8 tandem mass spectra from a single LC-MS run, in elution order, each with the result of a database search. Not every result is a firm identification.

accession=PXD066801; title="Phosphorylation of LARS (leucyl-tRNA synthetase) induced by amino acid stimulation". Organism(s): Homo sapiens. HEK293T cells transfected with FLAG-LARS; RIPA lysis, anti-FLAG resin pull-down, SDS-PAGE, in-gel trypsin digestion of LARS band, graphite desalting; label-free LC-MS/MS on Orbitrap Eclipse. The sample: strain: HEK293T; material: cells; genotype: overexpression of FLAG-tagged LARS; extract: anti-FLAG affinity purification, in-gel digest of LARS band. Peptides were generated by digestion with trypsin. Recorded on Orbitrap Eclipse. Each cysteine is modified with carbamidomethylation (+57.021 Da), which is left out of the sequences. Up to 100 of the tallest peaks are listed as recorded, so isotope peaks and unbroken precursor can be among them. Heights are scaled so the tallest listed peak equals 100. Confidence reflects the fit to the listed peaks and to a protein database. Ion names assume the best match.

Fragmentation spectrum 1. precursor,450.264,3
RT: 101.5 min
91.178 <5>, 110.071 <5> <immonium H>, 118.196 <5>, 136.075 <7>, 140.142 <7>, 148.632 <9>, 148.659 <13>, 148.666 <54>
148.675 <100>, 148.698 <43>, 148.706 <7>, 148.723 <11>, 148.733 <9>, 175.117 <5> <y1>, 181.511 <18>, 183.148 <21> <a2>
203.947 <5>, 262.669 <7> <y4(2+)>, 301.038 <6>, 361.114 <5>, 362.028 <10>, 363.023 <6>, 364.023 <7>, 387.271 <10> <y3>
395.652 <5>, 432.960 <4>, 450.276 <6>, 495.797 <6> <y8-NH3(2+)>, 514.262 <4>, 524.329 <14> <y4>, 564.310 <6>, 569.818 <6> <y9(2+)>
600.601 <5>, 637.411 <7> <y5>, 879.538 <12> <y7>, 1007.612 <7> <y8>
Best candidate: PIMQELLHIVR (confidence 99%)

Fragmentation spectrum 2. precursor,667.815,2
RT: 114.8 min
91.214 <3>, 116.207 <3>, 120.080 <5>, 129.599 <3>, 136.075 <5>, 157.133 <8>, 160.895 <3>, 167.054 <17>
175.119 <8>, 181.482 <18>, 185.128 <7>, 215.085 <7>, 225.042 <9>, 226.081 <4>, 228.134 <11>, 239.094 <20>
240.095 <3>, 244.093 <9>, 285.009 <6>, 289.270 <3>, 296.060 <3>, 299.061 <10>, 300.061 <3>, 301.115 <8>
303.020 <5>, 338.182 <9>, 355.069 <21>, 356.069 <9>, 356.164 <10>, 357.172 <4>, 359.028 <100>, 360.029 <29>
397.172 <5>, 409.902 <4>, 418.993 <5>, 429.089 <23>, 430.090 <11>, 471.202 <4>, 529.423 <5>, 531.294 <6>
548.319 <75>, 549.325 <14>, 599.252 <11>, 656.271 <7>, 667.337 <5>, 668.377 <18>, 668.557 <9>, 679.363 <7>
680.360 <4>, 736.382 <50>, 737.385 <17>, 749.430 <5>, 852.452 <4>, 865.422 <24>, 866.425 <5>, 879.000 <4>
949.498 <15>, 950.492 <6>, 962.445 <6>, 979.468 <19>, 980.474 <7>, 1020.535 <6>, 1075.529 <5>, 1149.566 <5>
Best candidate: unassigned

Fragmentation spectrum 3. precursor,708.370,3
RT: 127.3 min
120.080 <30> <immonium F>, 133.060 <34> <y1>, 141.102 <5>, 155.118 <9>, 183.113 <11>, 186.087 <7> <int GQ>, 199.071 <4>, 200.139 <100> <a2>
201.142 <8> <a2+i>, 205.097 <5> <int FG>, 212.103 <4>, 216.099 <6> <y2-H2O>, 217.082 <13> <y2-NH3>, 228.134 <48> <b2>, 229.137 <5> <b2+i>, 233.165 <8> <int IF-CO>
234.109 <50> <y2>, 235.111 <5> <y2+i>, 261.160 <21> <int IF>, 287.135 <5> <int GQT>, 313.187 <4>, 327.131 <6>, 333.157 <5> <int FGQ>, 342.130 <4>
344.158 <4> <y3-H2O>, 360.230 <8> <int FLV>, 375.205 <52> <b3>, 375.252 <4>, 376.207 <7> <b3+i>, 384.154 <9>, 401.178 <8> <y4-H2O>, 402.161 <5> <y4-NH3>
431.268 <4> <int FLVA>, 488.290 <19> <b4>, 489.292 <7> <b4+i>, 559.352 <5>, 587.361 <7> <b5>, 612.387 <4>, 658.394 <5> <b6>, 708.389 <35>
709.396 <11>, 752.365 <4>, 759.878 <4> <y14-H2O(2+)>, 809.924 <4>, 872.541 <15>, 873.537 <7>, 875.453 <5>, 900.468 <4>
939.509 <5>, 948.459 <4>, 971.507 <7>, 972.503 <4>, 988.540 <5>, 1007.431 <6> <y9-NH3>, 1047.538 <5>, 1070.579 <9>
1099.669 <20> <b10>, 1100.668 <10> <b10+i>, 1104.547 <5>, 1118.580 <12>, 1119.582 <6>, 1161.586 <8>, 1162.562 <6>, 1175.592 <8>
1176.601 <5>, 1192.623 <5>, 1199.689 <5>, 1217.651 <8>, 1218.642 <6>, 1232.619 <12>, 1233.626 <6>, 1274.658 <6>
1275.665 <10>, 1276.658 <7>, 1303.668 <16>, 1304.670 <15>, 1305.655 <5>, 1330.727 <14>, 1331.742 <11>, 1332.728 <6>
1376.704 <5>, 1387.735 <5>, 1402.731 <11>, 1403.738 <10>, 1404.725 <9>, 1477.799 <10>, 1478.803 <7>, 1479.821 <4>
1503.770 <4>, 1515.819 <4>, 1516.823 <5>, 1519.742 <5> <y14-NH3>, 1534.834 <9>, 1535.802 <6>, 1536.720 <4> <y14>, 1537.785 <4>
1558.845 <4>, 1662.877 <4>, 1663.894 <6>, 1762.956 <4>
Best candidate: NIFLVAATLRPETMFGQTN (confidence 99%)

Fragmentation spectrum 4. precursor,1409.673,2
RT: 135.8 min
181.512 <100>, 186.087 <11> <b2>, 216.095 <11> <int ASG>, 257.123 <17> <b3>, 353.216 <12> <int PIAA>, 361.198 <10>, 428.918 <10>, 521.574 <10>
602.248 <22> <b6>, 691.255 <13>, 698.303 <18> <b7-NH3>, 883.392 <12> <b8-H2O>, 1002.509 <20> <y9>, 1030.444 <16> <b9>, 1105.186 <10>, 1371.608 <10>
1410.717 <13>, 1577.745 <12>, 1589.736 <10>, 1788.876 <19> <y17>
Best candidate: NAATEDLWESLENASGKPIAAVMNTW (confidence 60%)

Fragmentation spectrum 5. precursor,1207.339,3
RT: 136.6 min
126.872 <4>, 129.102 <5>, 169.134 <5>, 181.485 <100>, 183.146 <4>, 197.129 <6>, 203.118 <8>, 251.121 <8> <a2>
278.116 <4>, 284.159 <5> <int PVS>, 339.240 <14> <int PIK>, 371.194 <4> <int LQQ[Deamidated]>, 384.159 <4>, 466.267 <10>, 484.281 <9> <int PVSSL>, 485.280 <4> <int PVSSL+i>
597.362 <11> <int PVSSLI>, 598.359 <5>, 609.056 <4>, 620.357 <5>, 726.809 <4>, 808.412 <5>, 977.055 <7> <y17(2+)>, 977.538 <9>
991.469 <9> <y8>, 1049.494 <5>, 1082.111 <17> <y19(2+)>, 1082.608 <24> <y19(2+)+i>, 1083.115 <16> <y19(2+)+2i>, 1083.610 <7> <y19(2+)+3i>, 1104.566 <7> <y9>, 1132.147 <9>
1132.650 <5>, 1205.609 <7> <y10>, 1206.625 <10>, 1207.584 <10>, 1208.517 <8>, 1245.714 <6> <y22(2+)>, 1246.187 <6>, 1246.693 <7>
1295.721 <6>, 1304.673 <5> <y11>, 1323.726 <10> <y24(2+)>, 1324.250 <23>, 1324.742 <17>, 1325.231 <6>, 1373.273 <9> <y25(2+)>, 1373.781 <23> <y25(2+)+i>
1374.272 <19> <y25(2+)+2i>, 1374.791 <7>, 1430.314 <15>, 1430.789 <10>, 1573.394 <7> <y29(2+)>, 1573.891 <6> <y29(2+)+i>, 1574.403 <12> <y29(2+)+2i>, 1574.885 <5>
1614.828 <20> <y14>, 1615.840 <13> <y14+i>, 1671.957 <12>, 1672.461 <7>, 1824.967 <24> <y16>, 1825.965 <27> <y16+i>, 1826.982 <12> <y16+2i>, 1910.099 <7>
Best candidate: FMPVSSLIVGVDLVPIKPLPNVVTLQQ[Deamidated]DITTER (confidence 45%); FMPVSSLIVGVDLVPIKPLPNVVTLQ[Deamidated]QDITTER (confidence 40%)
The peaks do not settle the modification site.

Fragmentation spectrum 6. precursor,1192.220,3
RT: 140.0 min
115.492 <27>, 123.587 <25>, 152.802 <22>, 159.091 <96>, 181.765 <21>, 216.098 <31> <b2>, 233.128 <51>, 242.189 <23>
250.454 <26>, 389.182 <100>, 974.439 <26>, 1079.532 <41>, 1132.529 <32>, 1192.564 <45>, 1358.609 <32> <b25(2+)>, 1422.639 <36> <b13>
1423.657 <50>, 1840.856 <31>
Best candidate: TNNAQNGHLLEDDYYSPHGM[Oxidation]LANGSRGDLLER at M+1 (confidence 60%)

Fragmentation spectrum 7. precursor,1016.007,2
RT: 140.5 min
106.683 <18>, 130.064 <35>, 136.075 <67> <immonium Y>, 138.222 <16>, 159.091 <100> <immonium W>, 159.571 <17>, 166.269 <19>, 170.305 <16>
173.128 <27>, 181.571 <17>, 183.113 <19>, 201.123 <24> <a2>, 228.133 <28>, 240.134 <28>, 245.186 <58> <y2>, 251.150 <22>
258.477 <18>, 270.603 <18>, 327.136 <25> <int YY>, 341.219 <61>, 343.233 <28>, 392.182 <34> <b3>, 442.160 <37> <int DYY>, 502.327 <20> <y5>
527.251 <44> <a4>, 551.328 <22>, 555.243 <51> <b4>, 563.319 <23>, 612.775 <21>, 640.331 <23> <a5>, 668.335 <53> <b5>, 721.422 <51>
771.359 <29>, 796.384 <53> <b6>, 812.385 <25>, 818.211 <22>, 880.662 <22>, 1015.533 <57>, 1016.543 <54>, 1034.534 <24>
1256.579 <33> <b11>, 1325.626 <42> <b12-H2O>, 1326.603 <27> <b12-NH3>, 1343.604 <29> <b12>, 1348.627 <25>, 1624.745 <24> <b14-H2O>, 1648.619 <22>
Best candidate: IDYYLQSQSSASWLGSLL (confidence 90%)

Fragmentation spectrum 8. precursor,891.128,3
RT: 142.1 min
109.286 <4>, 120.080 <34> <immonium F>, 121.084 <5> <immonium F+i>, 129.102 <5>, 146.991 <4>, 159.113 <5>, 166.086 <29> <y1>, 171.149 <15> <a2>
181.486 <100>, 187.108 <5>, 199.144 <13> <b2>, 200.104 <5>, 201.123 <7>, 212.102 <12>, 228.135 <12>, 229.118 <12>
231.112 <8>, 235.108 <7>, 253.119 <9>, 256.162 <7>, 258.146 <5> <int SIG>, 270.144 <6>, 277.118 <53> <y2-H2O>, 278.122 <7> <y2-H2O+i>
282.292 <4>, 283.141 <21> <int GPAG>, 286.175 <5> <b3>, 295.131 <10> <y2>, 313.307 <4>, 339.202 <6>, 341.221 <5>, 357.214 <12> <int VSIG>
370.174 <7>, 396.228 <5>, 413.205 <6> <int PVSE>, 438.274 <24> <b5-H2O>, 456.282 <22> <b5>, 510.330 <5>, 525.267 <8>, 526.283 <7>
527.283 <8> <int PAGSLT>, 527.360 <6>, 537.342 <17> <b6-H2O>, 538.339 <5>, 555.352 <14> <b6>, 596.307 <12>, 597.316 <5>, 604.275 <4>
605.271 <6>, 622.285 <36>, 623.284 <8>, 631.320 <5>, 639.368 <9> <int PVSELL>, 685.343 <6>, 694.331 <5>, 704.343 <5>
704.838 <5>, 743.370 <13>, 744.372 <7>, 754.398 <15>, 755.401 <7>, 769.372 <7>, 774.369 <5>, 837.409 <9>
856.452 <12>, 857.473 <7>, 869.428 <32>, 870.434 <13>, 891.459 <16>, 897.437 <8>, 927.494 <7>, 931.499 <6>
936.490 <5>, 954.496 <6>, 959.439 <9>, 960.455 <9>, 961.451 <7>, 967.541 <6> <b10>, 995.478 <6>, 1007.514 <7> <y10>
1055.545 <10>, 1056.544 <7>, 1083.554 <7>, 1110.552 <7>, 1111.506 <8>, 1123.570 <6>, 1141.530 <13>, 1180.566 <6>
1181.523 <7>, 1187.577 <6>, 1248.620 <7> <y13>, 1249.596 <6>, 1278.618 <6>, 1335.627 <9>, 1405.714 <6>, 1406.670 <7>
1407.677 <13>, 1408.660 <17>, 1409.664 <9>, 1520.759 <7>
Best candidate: VVSIGVPVSELLDDPSGPAGSLTSVEF (confidence 90%)